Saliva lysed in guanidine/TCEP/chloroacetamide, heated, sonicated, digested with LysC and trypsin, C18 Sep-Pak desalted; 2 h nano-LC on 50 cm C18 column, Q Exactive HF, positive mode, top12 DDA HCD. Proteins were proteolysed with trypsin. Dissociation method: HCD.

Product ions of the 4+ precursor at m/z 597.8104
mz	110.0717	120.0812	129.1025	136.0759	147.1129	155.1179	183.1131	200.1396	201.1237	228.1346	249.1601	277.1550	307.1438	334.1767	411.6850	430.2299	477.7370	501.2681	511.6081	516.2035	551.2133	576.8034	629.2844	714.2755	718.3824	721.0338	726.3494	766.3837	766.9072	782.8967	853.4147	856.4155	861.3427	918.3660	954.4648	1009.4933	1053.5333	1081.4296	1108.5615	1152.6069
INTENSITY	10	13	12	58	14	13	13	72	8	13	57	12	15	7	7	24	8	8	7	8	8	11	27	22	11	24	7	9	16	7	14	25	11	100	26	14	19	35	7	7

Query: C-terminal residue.
Lysine (K)

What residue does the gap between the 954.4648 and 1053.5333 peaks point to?
Difference 99.0685, in line with valine (V) (residue mass 99.0684).

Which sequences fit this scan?
1. NILDRQ[Deamidated]DPPSVVVTSHQAPGEK, probability 95%

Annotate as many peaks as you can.
147.11 y1, 430.23 y4, 501.27 y5, 766.38 y7, 853.41 y8, 954.46 y9, 477.74 y9++, 1053.53 y10, 1152.61 y11, 576.80 y11++, 718.38 y14++, 766.91 y15++, 511.61 y15+++, 721.03 y20+++, 228.13 b2, 856.42 b7, 129.10 y1-H2O, 200.14 a2, 183.11 internal VT-H2O, 201.12 internal VT, 516.20 internal DRQ[Deamidated]D, 110.07 immonium H

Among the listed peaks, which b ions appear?
b2 and b7.